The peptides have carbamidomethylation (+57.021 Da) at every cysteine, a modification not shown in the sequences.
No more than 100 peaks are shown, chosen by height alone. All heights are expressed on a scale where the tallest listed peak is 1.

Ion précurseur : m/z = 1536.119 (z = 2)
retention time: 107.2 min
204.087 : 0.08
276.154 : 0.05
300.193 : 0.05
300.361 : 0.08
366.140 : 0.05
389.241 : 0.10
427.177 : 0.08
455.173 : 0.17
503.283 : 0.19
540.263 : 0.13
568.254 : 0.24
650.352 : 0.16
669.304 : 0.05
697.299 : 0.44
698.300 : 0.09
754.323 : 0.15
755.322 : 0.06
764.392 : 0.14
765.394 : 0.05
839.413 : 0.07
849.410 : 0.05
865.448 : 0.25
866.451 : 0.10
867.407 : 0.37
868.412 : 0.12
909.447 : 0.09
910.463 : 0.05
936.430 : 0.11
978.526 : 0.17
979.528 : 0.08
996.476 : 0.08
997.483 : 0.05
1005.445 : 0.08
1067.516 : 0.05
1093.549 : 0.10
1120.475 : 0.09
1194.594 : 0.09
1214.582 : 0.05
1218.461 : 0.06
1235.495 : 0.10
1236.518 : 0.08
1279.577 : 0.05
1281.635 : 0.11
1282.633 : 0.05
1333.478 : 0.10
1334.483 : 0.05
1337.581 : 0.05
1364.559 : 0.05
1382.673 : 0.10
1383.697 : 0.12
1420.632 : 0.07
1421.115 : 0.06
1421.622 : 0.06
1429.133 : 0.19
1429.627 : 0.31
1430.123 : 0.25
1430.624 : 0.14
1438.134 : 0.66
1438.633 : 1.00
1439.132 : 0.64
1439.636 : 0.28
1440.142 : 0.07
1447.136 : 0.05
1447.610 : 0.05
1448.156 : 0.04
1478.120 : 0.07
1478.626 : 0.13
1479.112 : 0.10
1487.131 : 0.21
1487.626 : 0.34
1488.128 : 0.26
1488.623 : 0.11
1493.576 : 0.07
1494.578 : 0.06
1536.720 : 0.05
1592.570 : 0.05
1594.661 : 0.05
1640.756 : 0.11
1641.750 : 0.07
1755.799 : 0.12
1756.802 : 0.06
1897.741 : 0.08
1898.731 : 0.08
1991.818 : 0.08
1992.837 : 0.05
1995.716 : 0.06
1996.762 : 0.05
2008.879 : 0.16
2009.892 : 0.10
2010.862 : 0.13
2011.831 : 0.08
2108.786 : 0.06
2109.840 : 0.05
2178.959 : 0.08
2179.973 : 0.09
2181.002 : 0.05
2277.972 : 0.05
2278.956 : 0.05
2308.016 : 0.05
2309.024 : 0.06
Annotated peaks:
b6: 697.299
b8: 867.407
parent-H3PO4^2 M+1: 1487.626
parent-H3PO4^2 M+2: 1488.128
y7: 865.448
b5: 568.254
parent-H3PO4^2: 1487.131
y4: 503.283
y8: 978.526
b4: 455.173
y5: 650.352
b7: 754.323
y6: 764.392
a5: 540.263
b8 M+1: 868.412
y15: 1755.799
y14: 1640.756
parent-H3PO4^2 M+3: 1488.623
y11: 1281.635
b9-H3PO4: 936.430
y3: 389.241
y12: 1382.673
b12-H3PO4: 1333.478
y7 M+1: 866.451
y9: 1093.549
y10: 1194.594
b6 M+1: 698.300
a4: 427.177
y8 M+1: 979.528
a8: 839.413
y14 M+1: 1641.750
b11-H3PO4: 1218.461
y15 M+1: 1756.802
b19-H3PO4: 2108.786
b18-H3PO4: 1995.716
b7 M+1: 755.322
b8-H2O: 849.410
y11 M+1: 1282.633
y6 M+1: 765.394
b12-H3PO4 M+1: 1334.483
a6: 669.304
y2: 276.154
Rank 1: MADHLEGLS[Phospho]S[Phospho]DDEETSTDITNFNLEK
Probability: 99%
PTMs: phosphorylation on S9 and phosphorylation on S10
Elemental formula: C120H189N31O57P2S
Monoisotopic mass: 3070.2040 Da
Species: Homo sapiens
Precursor neutral mass: 3070.223 Da
Order not fixed by the main ion series: M1-H4, S9-D11, E25-K26

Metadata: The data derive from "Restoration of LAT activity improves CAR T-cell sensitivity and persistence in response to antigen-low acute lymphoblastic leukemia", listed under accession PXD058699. The origin of the sample is Homo sapiens. Recorded for this sample: strain: Jurkat (CD22BBz CAR clone) co-incubated with NALM6; material: cells; time: 15 min co-incubation; extract: phosphopeptides (TiO2 and Fe-NTA enrichment); fraction: high pH fraction 11. Enzyme: trypsin. For these measurements the instrument was Q Exactive HF-X and fragmentation was done by HCD.